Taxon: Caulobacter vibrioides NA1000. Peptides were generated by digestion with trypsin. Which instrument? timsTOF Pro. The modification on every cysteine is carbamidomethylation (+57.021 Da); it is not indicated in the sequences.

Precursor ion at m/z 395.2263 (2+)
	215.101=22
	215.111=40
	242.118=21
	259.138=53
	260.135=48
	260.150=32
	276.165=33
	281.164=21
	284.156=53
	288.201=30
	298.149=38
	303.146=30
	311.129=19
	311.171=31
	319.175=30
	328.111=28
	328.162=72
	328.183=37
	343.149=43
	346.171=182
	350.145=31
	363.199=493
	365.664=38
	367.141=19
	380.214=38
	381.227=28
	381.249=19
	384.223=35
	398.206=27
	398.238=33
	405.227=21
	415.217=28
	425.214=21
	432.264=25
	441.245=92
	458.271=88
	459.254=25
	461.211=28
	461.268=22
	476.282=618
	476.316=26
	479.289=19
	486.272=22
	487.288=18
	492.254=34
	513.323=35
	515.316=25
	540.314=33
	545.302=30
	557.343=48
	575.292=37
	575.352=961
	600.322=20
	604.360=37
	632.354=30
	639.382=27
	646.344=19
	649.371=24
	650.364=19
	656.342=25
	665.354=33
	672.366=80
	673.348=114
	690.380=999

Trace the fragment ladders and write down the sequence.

Converting the precursor at m/z 395.2263 (2+) to neutral mass gives 788.438 Da.

y ions read from the C-terminal end; the starting point is water plus a proton (19.018):
y2 276.165: +257.147 = a mass that would fit E + K, or R + T
y3 363.199: +87.034 = S
y4 476.282: +113.083 = L/I
y5 575.352: +99.070 = V
y6 690.380: +115.028 = D
Step from the final y ion to the whole peptide (MH+): 99.07 = V

What the steps support is VDVLS<257.147>; they leave the rest open. Leu and Ile weigh the same, so both are written L.

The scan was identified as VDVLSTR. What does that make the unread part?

TR weighs 257.149, for the gap of 257.147.
The peptide's calculated mass is 788.439 Da.

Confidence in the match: 99%
Labelled peaks: 690.380 (y6+); 575.352 (y5+); 476.282 (y4+); 363.199 (y3+); 346.171 (y3-NH3+); 673.348 (y6-NH3+); 458.271 (y4-H2O+); 672.366 (y6-H2O+); 259.138 (y2-NH3+); 557.343 (y5-H2O+); 276.165 (y2+); 415.217 (int(DVLS)); 459.254 (y4-NH3+); 215.101 (b2+)